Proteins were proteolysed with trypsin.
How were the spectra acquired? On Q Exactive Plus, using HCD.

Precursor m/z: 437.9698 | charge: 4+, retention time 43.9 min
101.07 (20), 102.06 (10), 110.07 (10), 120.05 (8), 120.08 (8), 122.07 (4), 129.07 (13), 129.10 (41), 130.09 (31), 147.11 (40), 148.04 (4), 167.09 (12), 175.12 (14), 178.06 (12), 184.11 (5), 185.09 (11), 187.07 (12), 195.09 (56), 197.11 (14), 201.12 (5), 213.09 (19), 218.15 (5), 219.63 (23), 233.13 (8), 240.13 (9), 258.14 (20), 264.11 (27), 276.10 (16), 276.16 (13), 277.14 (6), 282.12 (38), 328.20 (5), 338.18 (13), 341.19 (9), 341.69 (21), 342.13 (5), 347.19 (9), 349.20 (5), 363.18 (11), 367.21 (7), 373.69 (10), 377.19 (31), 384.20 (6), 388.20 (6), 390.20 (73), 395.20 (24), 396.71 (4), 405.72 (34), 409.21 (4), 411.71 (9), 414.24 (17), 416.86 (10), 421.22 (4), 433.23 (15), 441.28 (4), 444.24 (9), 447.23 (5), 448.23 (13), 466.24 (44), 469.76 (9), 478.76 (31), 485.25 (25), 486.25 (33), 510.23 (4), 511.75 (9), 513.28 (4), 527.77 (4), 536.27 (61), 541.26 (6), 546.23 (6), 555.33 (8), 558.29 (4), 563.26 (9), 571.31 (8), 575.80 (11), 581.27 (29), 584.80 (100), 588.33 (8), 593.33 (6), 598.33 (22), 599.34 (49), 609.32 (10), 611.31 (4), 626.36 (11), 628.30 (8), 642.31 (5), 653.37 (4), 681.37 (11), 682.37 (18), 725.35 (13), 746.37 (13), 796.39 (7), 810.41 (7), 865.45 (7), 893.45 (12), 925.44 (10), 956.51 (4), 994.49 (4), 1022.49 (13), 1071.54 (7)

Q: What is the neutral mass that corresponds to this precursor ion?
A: From (m/z − 1.00728) × 4 we get 1747.850 Da.

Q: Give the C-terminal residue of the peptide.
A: Lysine, K.

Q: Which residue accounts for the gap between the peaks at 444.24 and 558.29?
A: With a residue mass of 114.04, asparagine (N) matches the gap of 114.05.

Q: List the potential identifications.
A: GHSLADPDELRNPAEK
Estimated confidence: 99%
Runners-up: none

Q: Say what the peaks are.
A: y1 = 147.11, y2 = 276.16, y3 = 347.19, y4 = 444.24, y5 = 558.29, y7²⁺ = 414.24, y8 = 956.51, y8²⁺ = 478.76, y9 = 1071.54, y9²⁺ = 536.27, y10²⁺ = 584.80, y10³⁺ = 390.20, y11²⁺ = 642.31, b2 = 195.09, b3 = 282.12, b4 = 395.20, b5 = 466.24, b6 = 581.27, y1-H2O = 129.10, y1-NH3 = 130.09, y2-H2O = 258.14, y5-NH3 = 541.26, y8-H2O²⁺ = 469.76, y10-H2O²⁺ = 575.80, b3-H2O = 264.11, b4-H2O = 377.19, b5-H2O = 448.23, b6-H2O = 563.26, a2 = 167.09, a4 = 367.21, DP-CO internal = 185.09, AD internal = 187.07, SL internal = 201.12, DP internal = 213.09, HSL internal = 338.18, PDE internal = 342.13, ELRN internal = 513.28, PDELR internal = 611.31, E immonium = 102.06, H immonium = 110.07

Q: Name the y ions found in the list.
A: y1, y2, y3, y4, y5, y7, y8, y9, y10 and y11.

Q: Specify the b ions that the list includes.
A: b2, b3, b4, b5 and b6.

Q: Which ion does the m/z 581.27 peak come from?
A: At m/z 581.27 the ion is b6, which denotes the first 6 residues (GHSLAD), charge 1+.

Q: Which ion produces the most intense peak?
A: m/z 584.80 represents y10²⁺, namely the last 10 residues (PDELRNPAEK), charge 2+.